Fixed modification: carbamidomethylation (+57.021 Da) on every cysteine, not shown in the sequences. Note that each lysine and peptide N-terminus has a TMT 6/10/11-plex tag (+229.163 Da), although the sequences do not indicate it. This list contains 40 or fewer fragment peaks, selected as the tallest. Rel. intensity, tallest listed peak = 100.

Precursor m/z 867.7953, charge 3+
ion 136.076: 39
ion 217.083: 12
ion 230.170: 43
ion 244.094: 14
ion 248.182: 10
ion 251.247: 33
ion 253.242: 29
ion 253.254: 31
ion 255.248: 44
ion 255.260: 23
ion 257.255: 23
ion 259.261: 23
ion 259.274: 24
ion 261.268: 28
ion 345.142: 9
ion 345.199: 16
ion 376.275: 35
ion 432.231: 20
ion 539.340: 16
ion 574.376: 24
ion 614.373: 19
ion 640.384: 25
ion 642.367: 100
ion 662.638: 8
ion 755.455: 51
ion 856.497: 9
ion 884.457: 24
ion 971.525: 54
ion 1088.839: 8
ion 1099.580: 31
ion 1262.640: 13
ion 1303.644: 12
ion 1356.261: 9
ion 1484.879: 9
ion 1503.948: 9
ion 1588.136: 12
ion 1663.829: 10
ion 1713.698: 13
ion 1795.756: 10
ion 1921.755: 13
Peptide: DSPLLTDQYLQTIEDTYK (confidence 0.99)
PTMs: only the fixed ones
Molecular formula: C111[13C]8H187N23[15N]2O39
Monoisotopic mass: 2600.3627 Da
Error: +0.5 ppm
Matched intensity: 57%
Species: Mytilus galloprovincialis
Order not shown by the fragments: P3-L4, L10-I13, E14-D15
Assigned peaks: 136.076: Imm-Y | 217.083: int. TD | 230.170: cleaved tag | 244.094: int. DQ | 345.142: int. TDQ | 345.199: b1 | 376.275: y1 | 432.231: b2 | 539.340: y2 | 614.373: a4 | 640.384: y3 | 642.367: b4 | 755.455: b5 | 856.497: b6 | 884.457: y5 | 971.525: b7 | 1099.580: b8 | 1262.640: b9

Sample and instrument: Source species: Mytilus galloprovincialis. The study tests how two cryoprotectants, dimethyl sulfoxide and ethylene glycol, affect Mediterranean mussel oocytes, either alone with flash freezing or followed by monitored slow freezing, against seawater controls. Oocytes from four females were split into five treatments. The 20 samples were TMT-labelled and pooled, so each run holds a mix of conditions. Experimental condition: material: oocytes; multiplexed conditions: seawater control, DMSO 1.5 M, ethylene glycol 1.5 M, each cryoprotectant with flash freezing or monitored slow freezing; fraction: 4. The digest was prepared with trypsin. Instrument of acquisition: LTQ Orbitrap Elite.